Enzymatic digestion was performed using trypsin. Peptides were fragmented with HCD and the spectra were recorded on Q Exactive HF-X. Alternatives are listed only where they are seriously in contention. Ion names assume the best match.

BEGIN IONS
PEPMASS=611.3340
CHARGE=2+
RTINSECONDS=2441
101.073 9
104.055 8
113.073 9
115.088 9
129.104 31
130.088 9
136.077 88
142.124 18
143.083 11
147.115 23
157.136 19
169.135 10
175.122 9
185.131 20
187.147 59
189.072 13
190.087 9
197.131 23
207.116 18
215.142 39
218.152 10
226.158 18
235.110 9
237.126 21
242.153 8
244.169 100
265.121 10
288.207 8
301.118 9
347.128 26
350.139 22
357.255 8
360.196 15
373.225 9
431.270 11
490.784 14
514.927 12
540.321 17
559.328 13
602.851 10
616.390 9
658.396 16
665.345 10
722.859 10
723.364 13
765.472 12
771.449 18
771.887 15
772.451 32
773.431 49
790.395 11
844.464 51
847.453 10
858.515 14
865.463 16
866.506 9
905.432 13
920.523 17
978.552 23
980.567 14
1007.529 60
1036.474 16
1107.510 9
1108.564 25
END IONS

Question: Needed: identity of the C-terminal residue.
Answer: Lysine, i.e. K.

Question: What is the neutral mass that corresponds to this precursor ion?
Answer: Taking the proton mass 1.00728 off the m/z and then multiplying by 2 gives 1220.653 Da.

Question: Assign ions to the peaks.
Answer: 136.077 Y immonium, 1007.529 y9, 187.147 a2, 844.464 y8, 773.431 y7, 215.142 b2, 129.104 y1-H2O, 147.115 y1, 197.131 b2-H2O, 350.139 YAD internal, 658.396 y6, 360.196 b3-H2O, 559.328 y5, 431.270 y4, 218.152 y2, 101.073 Q immonium, 130.088 y1-NH3

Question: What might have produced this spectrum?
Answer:
1. ITYADVQNVAK, secure

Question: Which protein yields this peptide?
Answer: Cell division protein FtsA (ftsA, A0AB35FZ09, Leuconostoc gelidum), residues 102 to 112; it is shared, with other genes numbering 1.

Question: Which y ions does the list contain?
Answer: y1, y2, y4, y5, y6, y7, y8 and y9.

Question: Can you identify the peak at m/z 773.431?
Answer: At m/z 773.431 the ion is y7, which denotes the last 7 residues (DVQNVAK), charge 1+.